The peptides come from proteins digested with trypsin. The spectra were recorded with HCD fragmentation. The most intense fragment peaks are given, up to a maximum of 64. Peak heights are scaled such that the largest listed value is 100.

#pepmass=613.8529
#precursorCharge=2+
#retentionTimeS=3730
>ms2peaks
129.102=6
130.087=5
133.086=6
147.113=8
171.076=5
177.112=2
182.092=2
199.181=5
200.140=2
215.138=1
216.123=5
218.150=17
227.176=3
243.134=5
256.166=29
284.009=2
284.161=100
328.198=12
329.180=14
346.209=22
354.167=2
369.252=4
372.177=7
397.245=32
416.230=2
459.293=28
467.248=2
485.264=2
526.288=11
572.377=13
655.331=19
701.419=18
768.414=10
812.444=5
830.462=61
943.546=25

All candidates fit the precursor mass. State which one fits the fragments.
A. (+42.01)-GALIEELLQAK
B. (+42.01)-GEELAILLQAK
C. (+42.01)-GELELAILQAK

A fits best. Per candidate, the matched b and y ions number 14 for A, 7 for B and 7 for C.

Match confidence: 0.99
Peak assignments:
284.161,b3
830.462,y7
397.245,b4
256.166,a3
459.293,y4
943.546,y8
346.209,y3
655.331,b6
701.419,y6
218.150,y2
329.180,y3-NH3
572.377,y5
328.198,y3-H2O
526.288,b5
768.414,b7
147.113,y1
372.177,IEE internal
129.102,y1-H2O
199.181,LI-CO internal
812.444,y7-H2O
171.076,b2
243.134,IE internal
130.087,y1-NH3
369.252,a4
227.176,LI internal
485.264,LIEE internal
200.140,y2-H2O
354.167,IEE-H2O internal
215.138,IE-CO internal